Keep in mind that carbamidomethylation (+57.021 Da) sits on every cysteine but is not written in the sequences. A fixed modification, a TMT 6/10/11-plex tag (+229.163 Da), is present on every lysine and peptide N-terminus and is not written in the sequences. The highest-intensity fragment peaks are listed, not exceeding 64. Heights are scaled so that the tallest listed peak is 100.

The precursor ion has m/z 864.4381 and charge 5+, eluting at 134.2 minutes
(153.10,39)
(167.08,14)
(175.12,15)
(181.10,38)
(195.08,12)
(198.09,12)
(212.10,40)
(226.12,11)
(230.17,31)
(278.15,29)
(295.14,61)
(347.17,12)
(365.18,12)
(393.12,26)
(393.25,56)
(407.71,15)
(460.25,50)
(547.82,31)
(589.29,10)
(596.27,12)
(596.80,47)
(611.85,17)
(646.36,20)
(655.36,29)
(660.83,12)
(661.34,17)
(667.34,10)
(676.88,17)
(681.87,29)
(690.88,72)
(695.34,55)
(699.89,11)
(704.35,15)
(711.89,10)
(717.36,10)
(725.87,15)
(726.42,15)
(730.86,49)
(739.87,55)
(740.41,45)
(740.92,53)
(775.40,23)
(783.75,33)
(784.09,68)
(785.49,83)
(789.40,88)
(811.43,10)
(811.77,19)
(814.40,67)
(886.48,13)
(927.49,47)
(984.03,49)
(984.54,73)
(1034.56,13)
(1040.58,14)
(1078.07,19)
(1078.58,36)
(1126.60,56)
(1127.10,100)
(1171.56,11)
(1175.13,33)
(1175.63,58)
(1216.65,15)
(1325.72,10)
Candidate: EKS[Phospho]PPDQSAVPNT[Phospho]PPSTPVKLEEDLPQEPTSR [high, 98%]
Modifications: phosphorylation on S3 and phosphorylation on T13; Elemental formula: C173[13C]12H302N43[15N]3O67P2; Calculated mass: 4317.1427 Da; Mass error: +2.6 ppm; Matched intensity: 78%; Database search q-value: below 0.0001; Source protein: Alpha-adducin (Add1, Q9QYC0); Measured neutral mass: 4317.154 Da
Ions assigned:
1127.10 y18++ M+1
789.40 b10++
785.49 b3-H3PO4+
984.54 y15++ M+1
690.88 b9-H3PO4++
784.09 y19+++ M+1
814.40 y7+
1175.63 y19++ M+1
1126.60 y18++
393.25 b3-H3PO4++
739.87 b9++
695.34 b8-H2O++
740.92 b10-H3PO4++ M+1
460.25 y4+
730.86 b9-H2O++
984.03 y15++
927.49 y8+
596.80 b6++
740.41 b10-H3PO4++
212.10 internal-PN
1078.58 y17++ M+1
783.75 y19+++
1175.13 y19++
547.82 b6-H3PO4++
230.17 cleaved tag
655.36 b8-H3PO4++
393.12 internal-PNT[Phospho]
1078.07 y17++
611.85 b7-H3PO4++
661.34 b7++ M+1
175.12 y1+
704.35 b8++
1216.65 y20-H3PO4++
407.71 y7++
1034.56 y16++
660.83 b7++
596.27 internal-PPDQSA
226.12 internal-PQ
1171.56 y10+
717.36 y6+
589.29 y5+

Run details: Sample organism: Mus musculus. Recorded for this sample: method: TMT labelled, phosphopeptide enrichment, LC-MS/MS. Proteins were digested with trypsin. MS2 fragmentation method: HCD.